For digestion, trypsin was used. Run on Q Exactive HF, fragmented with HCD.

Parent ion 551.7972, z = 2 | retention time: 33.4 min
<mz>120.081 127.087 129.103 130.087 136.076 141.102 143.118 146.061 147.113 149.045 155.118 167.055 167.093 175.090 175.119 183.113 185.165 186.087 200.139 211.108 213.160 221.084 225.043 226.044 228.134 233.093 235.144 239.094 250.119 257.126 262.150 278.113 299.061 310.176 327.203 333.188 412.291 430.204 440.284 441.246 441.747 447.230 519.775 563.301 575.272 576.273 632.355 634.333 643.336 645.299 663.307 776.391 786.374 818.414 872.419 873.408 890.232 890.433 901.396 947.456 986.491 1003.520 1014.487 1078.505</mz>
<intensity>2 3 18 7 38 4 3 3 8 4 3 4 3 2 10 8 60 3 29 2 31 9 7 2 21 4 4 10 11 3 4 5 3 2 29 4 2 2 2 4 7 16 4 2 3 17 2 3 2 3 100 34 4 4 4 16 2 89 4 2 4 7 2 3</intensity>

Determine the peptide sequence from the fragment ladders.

At charge 2+, a precursor m/z of 551.7972 gives a neutral mass of 1101.580 Da.

Reading from the C-terminal end, the y series starts at water plus a proton (19.018):
y1 175.119: +156.101 = R
y2 262.150: +87.031 = S
y3 333.188: +71.038 = A
y4 447.230: +114.042 = N
y5 576.273: +129.043 = E
y6 663.307: +87.034 = S
y7 776.391: +113.084 = L/I
y8 890.433: +114.042 = N
y9 1003.520: +113.087 = L/I
From the last y ion to the whole peptide (MH+): 99.07 = V

In the b series, reading runs from the N-terminus and begins at a proton (1.007):
b2 213.160: +212.153 = a gap that fits L/I + V (order open)
b3 327.203: +114.043 = N
b4 440.284: +113.081 = L/I

matched_peptide = VLNISENASR; calculated_mass = 1101.578 Da. Note that the steps do not separate L from I.

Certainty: near certain
Explained peaks: 175.119 is y1, 185.165 is a2, 186.087 is int NA, 200.139 is int LN-CO, 213.160 is b2, 228.134 is int LN, 262.150 is y2, 310.176 is b3-NH3, 327.203 is b3, 333.188 is y3, 412.291 is a4, 430.204 is y4-NH3, 440.284 is b4, 447.230 is y4, 576.273 is y5, 645.299 is y6-H2O, 663.307 is y6, 776.391 is y7, 872.419 is y8-H2O, 873.408 is y8-NH3, 890.433 is y8, 986.491 is y9-NH3, 1003.520 is y9